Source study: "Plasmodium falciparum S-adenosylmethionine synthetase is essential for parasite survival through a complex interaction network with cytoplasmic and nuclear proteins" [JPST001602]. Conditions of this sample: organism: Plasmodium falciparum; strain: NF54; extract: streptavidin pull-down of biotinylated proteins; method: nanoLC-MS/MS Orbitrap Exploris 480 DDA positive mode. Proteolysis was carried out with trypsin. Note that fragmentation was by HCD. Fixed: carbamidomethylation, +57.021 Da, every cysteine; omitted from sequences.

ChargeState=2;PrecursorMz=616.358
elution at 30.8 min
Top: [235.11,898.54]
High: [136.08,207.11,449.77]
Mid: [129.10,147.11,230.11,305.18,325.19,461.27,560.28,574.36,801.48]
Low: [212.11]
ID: YAVPGGLIGVGTK (99%)
Mods: none | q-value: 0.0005 | Precursor neutral mass: 1230.701 Da | Stretches of unproven order: Y1-A2, G5-L7, G9-V10, G11-T12
Ions assigned:
mz,ion
898.54,y10
235.11,b2
136.08,immonium Y
207.11,a2
449.77,y10(2+)
574.36,y6
461.27,y5
801.48,y9
129.10,y1-18
147.11,y1
305.18,y3
325.19,internal-AVPG